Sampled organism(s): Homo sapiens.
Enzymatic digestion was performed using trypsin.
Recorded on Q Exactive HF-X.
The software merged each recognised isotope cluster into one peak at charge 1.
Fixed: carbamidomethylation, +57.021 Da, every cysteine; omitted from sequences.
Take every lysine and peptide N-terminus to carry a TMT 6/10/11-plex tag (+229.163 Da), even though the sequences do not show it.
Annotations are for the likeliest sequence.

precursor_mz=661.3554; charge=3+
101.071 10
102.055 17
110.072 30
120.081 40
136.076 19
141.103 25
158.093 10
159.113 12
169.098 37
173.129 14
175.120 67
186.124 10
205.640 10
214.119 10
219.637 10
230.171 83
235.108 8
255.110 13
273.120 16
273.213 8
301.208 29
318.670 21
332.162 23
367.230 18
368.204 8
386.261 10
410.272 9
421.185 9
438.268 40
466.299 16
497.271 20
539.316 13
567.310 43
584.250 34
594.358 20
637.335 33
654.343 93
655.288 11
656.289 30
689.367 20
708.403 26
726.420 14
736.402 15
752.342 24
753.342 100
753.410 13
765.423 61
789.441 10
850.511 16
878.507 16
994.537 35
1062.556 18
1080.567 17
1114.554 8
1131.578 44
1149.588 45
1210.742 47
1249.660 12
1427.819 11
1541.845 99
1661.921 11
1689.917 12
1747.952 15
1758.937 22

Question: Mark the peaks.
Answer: 367.230 b1+, 466.299 b2+, 594.358 b3+, 708.403 b4+, 765.423 b5+, 878.507 b6+, 497.271 b7++, 1080.567 b8+, 1062.556 b8-H2O+, 1149.588 b9-H2O+, 850.511 a6+, 101.071 imm Q, 110.072 imm H, 230.171 tag ion

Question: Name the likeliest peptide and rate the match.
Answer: HVQNGLDSSVNVQGSVL (prob. 99%)

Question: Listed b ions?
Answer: b1, b2, b3, b4, b5, b6, b7 and b8.

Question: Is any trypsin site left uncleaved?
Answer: No missed sites.

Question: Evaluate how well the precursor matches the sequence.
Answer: Calc. m/z 661.3550, error +0.6 ppm.